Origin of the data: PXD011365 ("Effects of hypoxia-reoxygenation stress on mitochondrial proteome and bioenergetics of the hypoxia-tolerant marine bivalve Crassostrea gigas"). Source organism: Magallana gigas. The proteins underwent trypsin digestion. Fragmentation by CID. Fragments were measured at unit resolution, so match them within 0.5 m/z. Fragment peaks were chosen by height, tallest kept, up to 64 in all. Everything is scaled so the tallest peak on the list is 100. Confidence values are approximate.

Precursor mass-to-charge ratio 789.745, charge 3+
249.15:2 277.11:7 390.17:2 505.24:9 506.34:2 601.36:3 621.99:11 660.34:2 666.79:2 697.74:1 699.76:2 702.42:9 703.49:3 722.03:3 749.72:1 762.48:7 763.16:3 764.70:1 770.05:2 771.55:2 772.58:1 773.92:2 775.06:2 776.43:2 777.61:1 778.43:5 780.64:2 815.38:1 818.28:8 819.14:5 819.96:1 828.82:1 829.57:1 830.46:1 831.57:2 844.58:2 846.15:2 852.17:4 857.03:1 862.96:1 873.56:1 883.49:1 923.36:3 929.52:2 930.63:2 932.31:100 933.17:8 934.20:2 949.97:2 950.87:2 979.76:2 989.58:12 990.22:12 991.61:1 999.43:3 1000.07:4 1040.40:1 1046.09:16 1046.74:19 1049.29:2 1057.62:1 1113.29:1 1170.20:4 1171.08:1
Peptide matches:
1. FELDPELPLQAALVHTSETTR	high, 99%
Elemental formula: C105H167N27O35
Calculated mass: 2366.2118 Da
Precursor neutral mass: 2366.213 Da
Fragment assignments:
  277.11 b2
  505.24 b4
  621.99 y17 3+
  762.48 y14 2+
  932.31 y17 2+
  989.58 y18 2+
  1046.09 y19 2+
  1046.74 b19 2+